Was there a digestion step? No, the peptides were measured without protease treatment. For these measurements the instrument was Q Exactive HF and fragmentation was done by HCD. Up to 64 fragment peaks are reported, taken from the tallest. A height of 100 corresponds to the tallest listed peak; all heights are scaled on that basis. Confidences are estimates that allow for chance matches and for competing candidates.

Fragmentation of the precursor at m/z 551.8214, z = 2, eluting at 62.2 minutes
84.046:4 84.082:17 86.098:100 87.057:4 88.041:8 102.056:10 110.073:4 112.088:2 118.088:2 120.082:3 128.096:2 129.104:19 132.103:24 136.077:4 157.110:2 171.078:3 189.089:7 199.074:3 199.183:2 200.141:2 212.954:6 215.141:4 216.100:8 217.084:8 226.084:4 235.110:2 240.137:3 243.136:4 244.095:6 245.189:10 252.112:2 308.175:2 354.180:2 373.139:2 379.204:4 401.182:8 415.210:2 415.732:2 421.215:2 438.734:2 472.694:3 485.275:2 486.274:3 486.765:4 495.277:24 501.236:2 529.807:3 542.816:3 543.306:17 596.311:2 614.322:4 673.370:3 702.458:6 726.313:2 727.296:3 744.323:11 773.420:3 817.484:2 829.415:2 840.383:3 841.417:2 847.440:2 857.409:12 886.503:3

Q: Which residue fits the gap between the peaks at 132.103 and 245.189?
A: The gap equals 113.086 and corresponds to leucine or isoleucine (L/I), which has a residue mass of 113.084.

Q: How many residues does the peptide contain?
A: 9 residues long.

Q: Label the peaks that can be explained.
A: y1 +L (132.103); y2 +L (245.189); y6 (702.458); y7 +D (817.484); b3 +RED (401.182); b6++ +SIR (379.204); b8++ +TL (486.274); b7-NH3++ (421.215); prec-H2O++ (542.816); prec-NH3++ (543.306); internal TL (215.141); imm E-H2O (84.046); imm L/I (86.098); imm D (88.041); imm E (102.056); imm R-NH3 (112.088)

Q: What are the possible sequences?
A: {"REDSIRTLL": "confident"}